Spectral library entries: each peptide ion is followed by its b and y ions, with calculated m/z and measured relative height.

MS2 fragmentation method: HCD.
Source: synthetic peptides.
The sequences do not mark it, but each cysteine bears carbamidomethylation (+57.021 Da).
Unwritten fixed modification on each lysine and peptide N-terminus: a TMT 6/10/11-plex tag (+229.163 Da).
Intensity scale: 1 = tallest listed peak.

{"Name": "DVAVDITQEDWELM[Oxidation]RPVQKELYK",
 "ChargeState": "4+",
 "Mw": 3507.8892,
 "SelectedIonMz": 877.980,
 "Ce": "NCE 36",
 "msms": [[345.197,0.30,"b1"],[376.276,0.17,"y1"],[444.266,0.22,"b2"],[515.303,0.35,"b3"],[539.339,0.13,"y2"],[540.340,0.09,"y9+++"],[569.865,0.04,"y5++"],[614.371,0.30,"b4"],[633.895,0.09,"y6++"],[652.423,0.13,"y3"],[729.398,1.00,"b5"],[731.955,0.26,"y8++"],[732.087,0.13,"y13+++"],[781.466,0.09,"y4"],[810.006,0.04,"y9++"],[842.482,0.39,"b6"],[943.530,0.17,"b7"],[1071.588,0.09,"b8"],[1200.631,0.09,"b9"],[1315.658,0.30,"b10"],[1567.318,0.04,"b22++"]]}

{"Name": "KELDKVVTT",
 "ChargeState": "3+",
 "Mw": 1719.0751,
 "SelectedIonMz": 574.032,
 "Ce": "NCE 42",
 "msms": [[120.066,0.05,"y1"],[221.113,0.08,"y2"],[294.218,0.06,"b1++"],[358.739,0.25,"b2++"],[415.281,0.08,"b3++"],[472.794,1.00,"b4++"],[587.428,0.05,"b1"],[651.423,0.17,"b5++"],[700.958,0.13,"b6++"],[716.471,0.07,"b2"],[750.492,0.03,"b7++"],[776.508,0.16,"y5"],[829.555,0.04,"b3"],[891.535,0.04,"y6"],[944.582,0.21,"b4"],[1004.619,0.03,"y7"],[1133.661,0.04,"y8"]]}

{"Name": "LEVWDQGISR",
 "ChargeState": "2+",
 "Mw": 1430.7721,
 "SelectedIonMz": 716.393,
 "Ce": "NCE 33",
 "msms": [[175.119,0.19,"y1"],[262.151,0.04,"y2"],[343.254,0.24,"b1"],[375.235,0.01,"y3"],[432.257,0.04,"y4"],[472.297,0.30,"b2"],[560.315,1.00,"y5"],[571.365,0.21,"b3"],[675.342,0.05,"y6"],[757.445,0.08,"b4"],[861.421,0.08,"y7"],[872.472,0.51,"b5"],[960.490,0.09,"y8"],[1000.530,0.03,"b6"],[1057.552,0.09,"b7"],[1089.532,0.10,"y9"],[1170.636,0.04,"b8"],[1257.668,0.03,"b9"]]}

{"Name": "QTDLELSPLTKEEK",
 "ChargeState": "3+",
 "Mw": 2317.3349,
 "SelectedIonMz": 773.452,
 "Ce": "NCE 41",
 "msms": [[358.229,0.61,"b1"],[376.276,0.62,"y1"],[459.276,0.10,"b2"],[496.313,0.08,"y4++"],[505.318,0.32,"y2"],[546.837,0.20,"y5++"],[574.303,1.00,"b3"],[634.361,0.29,"y3"],[651.905,0.56,"y7++"],[687.387,0.42,"b4"],[695.421,0.21,"y8++"],[751.963,0.16,"y9++"],[816.430,0.94,"b5"],[842.998,0.08,"b11++"],[873.027,0.16,"y11++"],[907.519,0.09,"b12++"],[929.514,0.28,"b6"],[930.540,0.13,"y12++"],[972.041,0.11,"b13++"],[981.064,0.13,"y13++"],[991.619,0.11,"y4"],[1016.546,0.35,"b7"],[1092.667,0.19,"y5"],[1205.751,0.04,"y6"],[1302.803,0.33,"y7"],[1389.835,0.23,"y8"],[1502.919,0.04,"y9"]]}

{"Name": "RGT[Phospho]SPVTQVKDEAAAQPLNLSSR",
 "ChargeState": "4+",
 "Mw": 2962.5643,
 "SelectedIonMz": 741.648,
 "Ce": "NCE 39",
 "msms": [[175.119,0.18,"y1"],[193.639,0.03,"b1++"],[222.150,0.06,"b2++"],[262.151,0.05,"y2"],[312.657,0.14,"b3++"],[345.201,0.04,"y6++"],[349.183,0.14,"y3"],[356.173,0.04,"b4++"],[386.271,0.06,"b1"],[393.727,0.16,"y7++"],[443.293,0.02,"b2"],[454.234,0.06,"b6++"],[462.267,0.14,"y4"],[528.793,0.03,"y10++"],[531.636,0.08,"b10+++"],[568.787,0.06,"b8++"],[569.978,0.11,"b11+++"],[576.310,0.42,"y5"],[610.009,0.07,"y15+++"],[612.992,0.17,"b12+++"],[636.671,0.15,"b13+++"],[660.350,0.12,"b14+++"],[684.029,0.04,"b15+++"],[689.394,0.22,"y6"],[786.447,1.00,"y7"],[796.950,0.03,"b10++"],[864.976,0.05,"y14++"],[914.505,0.18,"y8"],[985.543,0.14,"y9"],[1029.063,0.08,"y17++"],[1056.580,0.06,"y10"],[1127.124,0.05,"y19++"],[1127.617,0.09,"y11"],[1256.659,0.06,"y12"]]}

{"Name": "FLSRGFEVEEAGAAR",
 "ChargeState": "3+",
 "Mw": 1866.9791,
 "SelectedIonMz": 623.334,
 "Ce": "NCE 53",
 "msms": [[175.119,1.00,"y1"],[246.156,0.09,"y2"],[317.193,0.06,"y3"],[367.232,0.05,"b4++"],[374.215,0.15,"y4"],[377.239,0.77,"b1"],[445.252,0.33,"y5"],[490.323,0.41,"b2"],[533.798,0.31,"b7++"],[574.294,0.15,"y6"],[577.355,0.17,"b3"],[583.332,0.05,"b8++"],[647.853,0.12,"b9++"],[703.337,0.10,"y7"],[712.375,0.06,"b10++"],[802.405,0.06,"y8"],[931.448,0.03,"y9"],[1135.538,0.03,"y11"]]}

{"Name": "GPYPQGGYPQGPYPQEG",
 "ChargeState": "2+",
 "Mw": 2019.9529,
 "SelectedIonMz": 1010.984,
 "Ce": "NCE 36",
 "msms": [[287.192,0.09,"b1"],[333.140,0.11,"y3"],[384.244,0.03,"b2"],[430.193,1.00,"y4"],[547.308,0.63,"b3"],[593.257,0.05,"y5"],[644.361,0.02,"b4"],[690.309,0.02,"y6"],[747.331,0.06,"y7"],[772.419,0.23,"b5"],[829.441,0.16,"b6"],[886.462,0.53,"b7"],[972.442,0.09,"y9"],[1049.525,0.80,"b8"],[1146.578,0.03,"b9"],[1274.637,0.24,"b10"],[1331.658,0.14,"b11"],[1591.774,0.04,"b13"]]}

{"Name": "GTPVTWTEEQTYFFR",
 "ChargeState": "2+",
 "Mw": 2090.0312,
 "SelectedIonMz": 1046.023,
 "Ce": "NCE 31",
 "msms": [[175.119,0.22,"y1"],[287.192,0.25,"b1"],[322.187,0.06,"y2"],[388.239,1.00,"b2"],[469.256,0.07,"y3"],[584.361,0.35,"b4"],[632.319,0.07,"y4"],[685.408,0.27,"b5"],[733.367,0.05,"y5"],[852.407,0.05,"y13++"],[861.425,0.19,"y6"],[871.488,0.15,"b6"],[972.535,0.08,"b7"],[990.468,0.14,"y7"],[1101.578,0.11,"b8"],[1119.510,0.07,"y8"],[1220.558,0.12,"y9"],[1230.620,0.07,"b9"],[1358.679,0.01,"b10"],[1406.638,0.06,"y10"],[1459.727,0.02,"b11"],[1507.685,0.08,"y11"],[1703.806,0.07,"y13"]]}

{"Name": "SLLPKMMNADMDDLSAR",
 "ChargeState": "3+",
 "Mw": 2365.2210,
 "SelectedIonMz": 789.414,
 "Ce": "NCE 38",
 "msms": [[175.119,0.59,"y1"],[246.156,0.11,"y2"],[317.202,0.85,"b1"],[333.188,0.11,"y3"],[430.286,0.92,"b2"],[446.272,1.00,"y4"],[499.344,0.25,"b5++"],[543.370,0.60,"b3"],[561.299,0.56,"y5"],[564.864,0.16,"b6++"],[630.385,0.06,"b7++"],[640.423,0.01,"b4"],[676.326,0.06,"y6"],[687.406,0.12,"b8++"],[722.925,0.02,"b9++"],[780.438,0.17,"b10++"],[807.367,0.45,"y7"],[863.910,0.01,"y13++"],[903.472,0.06,"b12++"],[912.436,0.10,"y14++"],[922.393,0.07,"y8"],[960.985,0.09,"b13++"],[968.978,0.02,"y15++"],[993.431,0.08,"y9"],[1017.527,0.12,"b14++"],[1107.474,0.08,"y10"],[1238.514,0.09,"y11"],[1369.554,0.09,"y12"],[1823.865,0.03,"y14"]]}

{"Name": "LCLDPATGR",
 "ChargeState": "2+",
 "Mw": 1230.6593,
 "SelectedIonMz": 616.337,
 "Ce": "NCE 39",
 "msms": [[175.119,0.10,"y1"],[232.140,0.02,"y2"],[333.188,0.02,"y3"],[343.254,0.11,"b1"],[501.278,1.00,"y5"],[503.285,0.15,"b2"],[731.396,0.35,"b4"],[889.420,0.02,"y8"],[899.486,0.01,"b6"]]}

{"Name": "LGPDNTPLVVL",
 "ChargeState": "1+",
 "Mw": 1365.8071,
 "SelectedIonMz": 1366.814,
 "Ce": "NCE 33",
 "msms": [[231.170,0.01,"y2"],[343.254,0.28,"b1"],[400.276,0.21,"b2"],[497.328,0.05,"b3"],[540.376,0.13,"y5"],[612.355,1.00,"b4"],[641.423,0.01,"y6"],[726.398,0.56,"b5"],[827.446,0.95,"b6"],[924.499,0.05,"b7"],[967.546,0.01,"y9"],[1024.567,0.06,"y10"],[1037.583,0.44,"b8"],[1136.651,0.63,"b9"],[1235.720,0.34,"b10"]]}